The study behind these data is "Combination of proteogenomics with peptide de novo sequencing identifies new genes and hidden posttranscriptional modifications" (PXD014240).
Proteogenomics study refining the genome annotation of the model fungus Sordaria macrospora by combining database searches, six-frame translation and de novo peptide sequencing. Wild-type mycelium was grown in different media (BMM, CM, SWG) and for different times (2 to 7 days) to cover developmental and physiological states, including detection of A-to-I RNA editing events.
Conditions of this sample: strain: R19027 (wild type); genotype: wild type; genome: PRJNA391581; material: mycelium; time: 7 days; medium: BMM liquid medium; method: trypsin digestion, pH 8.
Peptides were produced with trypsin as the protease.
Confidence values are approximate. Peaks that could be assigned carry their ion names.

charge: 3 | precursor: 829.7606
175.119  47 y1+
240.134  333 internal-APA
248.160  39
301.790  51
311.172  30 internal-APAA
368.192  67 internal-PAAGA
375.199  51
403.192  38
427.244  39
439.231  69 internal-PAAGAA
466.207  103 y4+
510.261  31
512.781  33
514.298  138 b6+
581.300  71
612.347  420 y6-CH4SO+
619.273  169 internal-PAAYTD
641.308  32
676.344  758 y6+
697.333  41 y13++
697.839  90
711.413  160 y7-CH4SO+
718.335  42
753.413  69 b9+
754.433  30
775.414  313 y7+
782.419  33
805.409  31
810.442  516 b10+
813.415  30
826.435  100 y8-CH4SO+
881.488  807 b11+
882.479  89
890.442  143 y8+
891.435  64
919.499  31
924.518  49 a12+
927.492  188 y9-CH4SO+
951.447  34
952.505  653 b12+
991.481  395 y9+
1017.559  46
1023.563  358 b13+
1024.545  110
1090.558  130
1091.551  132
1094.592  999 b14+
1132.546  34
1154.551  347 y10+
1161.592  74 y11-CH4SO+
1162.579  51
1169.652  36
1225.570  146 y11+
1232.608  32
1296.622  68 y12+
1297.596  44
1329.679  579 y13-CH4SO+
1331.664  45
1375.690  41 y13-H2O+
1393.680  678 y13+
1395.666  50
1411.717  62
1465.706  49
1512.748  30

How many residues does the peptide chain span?
27 amino acid residues.

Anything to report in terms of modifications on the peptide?
Yes, specifically oxidation on M26.

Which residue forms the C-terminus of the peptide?
R (arginine).

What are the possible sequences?
KAVSGAPAAGAAAAPAAYTDVPISGM[+15.9949]R, secure

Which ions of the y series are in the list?
y1, y4, y6, y7, y8, y9, y10, y11, y12 and y13.